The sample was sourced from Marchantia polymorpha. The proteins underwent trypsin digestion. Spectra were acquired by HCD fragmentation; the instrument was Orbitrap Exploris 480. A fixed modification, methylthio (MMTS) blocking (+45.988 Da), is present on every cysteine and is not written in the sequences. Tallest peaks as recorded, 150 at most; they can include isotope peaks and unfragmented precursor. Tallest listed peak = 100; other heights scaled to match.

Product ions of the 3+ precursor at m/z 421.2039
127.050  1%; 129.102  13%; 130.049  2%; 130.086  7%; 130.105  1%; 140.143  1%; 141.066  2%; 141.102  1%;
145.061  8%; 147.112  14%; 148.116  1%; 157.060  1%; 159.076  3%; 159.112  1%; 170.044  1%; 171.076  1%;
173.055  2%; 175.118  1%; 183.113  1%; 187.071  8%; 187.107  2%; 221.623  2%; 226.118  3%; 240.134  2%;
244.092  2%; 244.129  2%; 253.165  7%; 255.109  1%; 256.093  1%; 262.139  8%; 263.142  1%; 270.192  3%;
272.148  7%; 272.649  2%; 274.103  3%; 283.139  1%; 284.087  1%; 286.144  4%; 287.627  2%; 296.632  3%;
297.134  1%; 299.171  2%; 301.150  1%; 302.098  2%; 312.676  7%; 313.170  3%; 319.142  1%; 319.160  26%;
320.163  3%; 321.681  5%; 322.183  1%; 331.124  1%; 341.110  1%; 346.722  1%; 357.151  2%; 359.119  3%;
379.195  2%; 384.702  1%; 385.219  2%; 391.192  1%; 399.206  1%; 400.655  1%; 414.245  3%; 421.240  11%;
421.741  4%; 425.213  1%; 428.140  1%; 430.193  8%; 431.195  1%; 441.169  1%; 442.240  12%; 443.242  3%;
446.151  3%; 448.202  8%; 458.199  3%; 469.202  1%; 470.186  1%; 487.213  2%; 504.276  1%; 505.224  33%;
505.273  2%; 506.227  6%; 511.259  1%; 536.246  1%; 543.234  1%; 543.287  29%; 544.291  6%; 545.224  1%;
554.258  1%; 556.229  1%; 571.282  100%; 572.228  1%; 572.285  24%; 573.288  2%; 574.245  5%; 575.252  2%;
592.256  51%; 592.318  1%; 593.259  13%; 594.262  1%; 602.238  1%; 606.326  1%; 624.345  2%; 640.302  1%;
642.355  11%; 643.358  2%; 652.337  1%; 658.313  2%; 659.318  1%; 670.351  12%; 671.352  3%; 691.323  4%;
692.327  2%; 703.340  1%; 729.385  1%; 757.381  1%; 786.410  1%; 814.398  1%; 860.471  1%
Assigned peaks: 127.050 internal-SG-H2O, 129.102 y1-H2O, 130.086 y1-NH3, 130.105 y1-H2O isotope, 145.061 internal-SG, 147.112 y1, 148.116 y1 isotope, 159.076 internal-GE-CO, 159.112 internal-VS-CO, 173.055 internal-DG, 187.071 internal-GE, 187.107 internal-VS, 221.623 b4^2+, 244.092 internal-GEG, 244.129 y2-H2O, 253.165 b2-NH3, 256.093 internal-SGE-H2O, 262.139 y2, 263.142 y2 isotope, 270.192 b2, 274.103 internal-SGE, 284.087 internal-DGE-H2O, 286.144 b5^2+, 287.627 y6-H2O^2+, 296.632 y6^2+, 297.134 y6^2+ isotope, 301.150 y3-H2O, 302.098 internal-DGE, 319.160 y3, 320.163 y3 isotope, 331.124 internal-SGEG, 359.119 internal-GEGD, 379.195 b7^2+, 385.219 b3, 414.245 a4, 425.213 b4-NH3, 430.193 y4-H2O, 431.195 y4-H2O isotope, 442.240 b4, 443.242 b4 isotope, 448.202 y4, 458.199 internal-RDGE, 487.213 y5-H2O, 505.224 y5, 506.227 y5 isotope, 543.287 a5, 544.291 a5 isotope, 554.258 b5-NH3, 571.282 b5, 572.285 b5 isotope, 573.288 b5 2nd isotope, 574.245 y6-H2O, 575.252 y6-H2O isotope, 592.256 y6, 593.259 y6 isotope, 594.262 y6 2nd isotope, 642.355 a6, 643.358 a6 isotope, 652.337 b6-H2O, 670.351 b6, 671.352 b6 isotope, 691.323 y7, 692.327 y7 isotope, 729.385 a7, 757.381 b7, 786.410 a8, 814.398 b8
Best candidate: LRDGEVSGEGDK
Confidence: almost certain
Molecular formula: C50H84N16O22
Monoisotopic mass: 1260.5946 Da
Backbone bonds with an ion: 10 of 11
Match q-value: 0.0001
Taxon: Marchantia polymorpha
Observed mass: 1260.590 Da
Order not shown by the fragments: L1-R2